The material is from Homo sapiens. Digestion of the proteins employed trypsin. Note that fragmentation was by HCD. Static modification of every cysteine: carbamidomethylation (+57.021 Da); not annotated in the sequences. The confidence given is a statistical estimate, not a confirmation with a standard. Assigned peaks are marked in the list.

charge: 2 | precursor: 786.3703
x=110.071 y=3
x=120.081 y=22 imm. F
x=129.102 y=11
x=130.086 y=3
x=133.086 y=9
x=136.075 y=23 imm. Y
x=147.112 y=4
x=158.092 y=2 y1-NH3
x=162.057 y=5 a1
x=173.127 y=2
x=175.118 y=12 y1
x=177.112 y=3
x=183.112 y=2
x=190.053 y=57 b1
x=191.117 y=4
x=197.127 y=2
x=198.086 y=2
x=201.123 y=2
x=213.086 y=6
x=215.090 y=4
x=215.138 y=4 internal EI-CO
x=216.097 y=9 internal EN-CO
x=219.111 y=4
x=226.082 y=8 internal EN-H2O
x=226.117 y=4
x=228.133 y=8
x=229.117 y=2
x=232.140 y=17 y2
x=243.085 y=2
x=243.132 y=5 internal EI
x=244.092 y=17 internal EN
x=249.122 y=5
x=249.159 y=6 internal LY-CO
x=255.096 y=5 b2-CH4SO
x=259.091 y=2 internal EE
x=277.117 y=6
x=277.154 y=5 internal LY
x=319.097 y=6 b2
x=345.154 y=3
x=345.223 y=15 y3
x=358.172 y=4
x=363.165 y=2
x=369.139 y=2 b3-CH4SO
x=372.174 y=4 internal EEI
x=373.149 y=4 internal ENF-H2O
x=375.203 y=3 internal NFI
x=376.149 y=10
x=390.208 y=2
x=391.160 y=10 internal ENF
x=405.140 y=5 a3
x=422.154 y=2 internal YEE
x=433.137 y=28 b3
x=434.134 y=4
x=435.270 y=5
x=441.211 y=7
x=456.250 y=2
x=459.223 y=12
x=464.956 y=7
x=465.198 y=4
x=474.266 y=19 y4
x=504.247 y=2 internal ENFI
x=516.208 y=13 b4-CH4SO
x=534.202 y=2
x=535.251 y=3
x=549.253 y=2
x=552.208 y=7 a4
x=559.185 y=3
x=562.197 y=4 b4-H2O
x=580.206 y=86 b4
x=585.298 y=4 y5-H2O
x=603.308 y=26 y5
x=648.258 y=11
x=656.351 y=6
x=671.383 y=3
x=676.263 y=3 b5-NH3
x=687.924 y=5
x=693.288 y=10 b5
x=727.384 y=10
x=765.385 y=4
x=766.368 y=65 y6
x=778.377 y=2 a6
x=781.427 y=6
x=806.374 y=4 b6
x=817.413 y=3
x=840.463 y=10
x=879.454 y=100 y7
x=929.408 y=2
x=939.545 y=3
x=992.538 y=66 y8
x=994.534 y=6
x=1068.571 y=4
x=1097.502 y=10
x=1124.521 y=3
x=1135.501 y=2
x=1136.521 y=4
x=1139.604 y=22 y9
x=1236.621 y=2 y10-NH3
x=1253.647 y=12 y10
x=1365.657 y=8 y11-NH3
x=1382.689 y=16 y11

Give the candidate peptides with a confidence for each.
{"[+42.0106]-M[+15.9949]ENFILYEEIGR": 0.99}

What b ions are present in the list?
b1, b2, b3, b4, b5 and b6.

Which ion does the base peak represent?
m/z: 879.454 | Ion: y7 | Description: the last 7 residues (LYEEIGR), charge 1+

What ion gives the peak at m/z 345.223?
m/z 345.223 is y3: the last 3 residues (IGR), charge 1+.

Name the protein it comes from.
Serine/threonine-protein kinase ULK4 (ULK4, Q96C45), residues 1 to 12.